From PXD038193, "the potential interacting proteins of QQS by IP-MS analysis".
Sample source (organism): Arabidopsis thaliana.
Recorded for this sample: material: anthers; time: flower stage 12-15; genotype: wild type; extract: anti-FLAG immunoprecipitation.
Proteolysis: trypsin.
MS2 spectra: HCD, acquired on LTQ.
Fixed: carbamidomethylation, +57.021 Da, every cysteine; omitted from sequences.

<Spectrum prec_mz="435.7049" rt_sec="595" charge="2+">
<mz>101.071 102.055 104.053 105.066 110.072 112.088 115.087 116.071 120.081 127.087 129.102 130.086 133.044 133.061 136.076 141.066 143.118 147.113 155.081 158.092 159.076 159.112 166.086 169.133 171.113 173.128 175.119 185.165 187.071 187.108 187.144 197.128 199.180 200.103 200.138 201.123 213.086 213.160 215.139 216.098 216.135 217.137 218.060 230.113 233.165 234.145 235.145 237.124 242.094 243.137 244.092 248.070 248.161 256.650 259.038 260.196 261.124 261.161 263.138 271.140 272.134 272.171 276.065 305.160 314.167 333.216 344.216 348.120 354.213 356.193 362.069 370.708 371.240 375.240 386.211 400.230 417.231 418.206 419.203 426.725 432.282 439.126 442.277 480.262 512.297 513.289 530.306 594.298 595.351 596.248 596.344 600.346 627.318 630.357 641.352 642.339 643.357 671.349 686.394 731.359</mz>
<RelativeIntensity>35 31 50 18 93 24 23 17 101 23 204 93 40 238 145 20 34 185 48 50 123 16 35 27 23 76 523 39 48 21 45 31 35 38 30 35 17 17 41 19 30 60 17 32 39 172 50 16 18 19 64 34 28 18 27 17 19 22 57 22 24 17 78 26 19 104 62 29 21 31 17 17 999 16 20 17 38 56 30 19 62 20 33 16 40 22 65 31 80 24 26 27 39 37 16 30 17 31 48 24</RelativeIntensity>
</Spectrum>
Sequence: DCYVVSK (confidence 98%)
PTMs: only the fixed ones | Elemental formula: C37H59N9O13S | Mass error: -0.1 ppm | Matched intensity: 21% | Cleavages seen: 5 of 6 | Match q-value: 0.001 | Neutral mass: 869.395 Da
Marked peaks: 129.102 y1-H2O+, 130.086 y1-NH3+, 133.044 C(cam) immonium, 136.076 Y immonium, 147.113 y1+, 216.135 y2-H2O+, 234.145 y2+, 248.070 a2+, 276.065 b2+, 333.216 y3+, 432.282 y4+, 439.126 b3+, 595.351 y5+